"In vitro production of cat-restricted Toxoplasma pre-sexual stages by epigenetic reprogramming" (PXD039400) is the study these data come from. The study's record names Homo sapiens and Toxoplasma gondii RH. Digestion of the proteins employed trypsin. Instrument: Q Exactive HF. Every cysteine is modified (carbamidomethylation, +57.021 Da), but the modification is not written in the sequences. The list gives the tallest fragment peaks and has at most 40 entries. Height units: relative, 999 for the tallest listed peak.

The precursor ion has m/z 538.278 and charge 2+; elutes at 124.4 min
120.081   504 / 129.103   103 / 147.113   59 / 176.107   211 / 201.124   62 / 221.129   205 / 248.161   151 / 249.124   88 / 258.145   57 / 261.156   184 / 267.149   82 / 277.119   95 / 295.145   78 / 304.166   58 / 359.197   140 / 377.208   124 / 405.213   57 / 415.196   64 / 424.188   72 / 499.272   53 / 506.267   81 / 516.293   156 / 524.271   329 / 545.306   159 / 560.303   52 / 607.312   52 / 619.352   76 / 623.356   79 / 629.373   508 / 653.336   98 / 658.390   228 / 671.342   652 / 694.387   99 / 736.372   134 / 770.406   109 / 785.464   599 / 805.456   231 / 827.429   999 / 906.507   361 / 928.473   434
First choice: FTGVFFETK
Certainty: 99%
Alternatives: none in contention
PTMs: none
Formula: C53H74N10O14
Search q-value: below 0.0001
Source protein: Putative transmembrane protein (BN1205_080470, B9Q1A5)
Protein positions: 102-110
Species: Toxoplasma gondii
Order not shown by the fragments: none
Ion assignments: {"y7": 827.429, "y5": 671.342, "immonium F": 120.081, "y8": 928.473, "y4": 524.271, "a2": 221.129, "y2": 248.161, "y3-H2O": 359.197, "y3": 377.208, "y6": 770.406, "y1-H2O": 129.103, "y5-H2O": 653.336, "int(FE)": 277.119, "b2": 249.124, "int(FF-CO)": 267.149, "y4-H2O": 506.267, "int(FF)": 295.145, "int(FFE)": 424.188, "y1": 147.113, "int(GVF)": 304.166, "b4": 405.213, "int(TGV)": 258.145}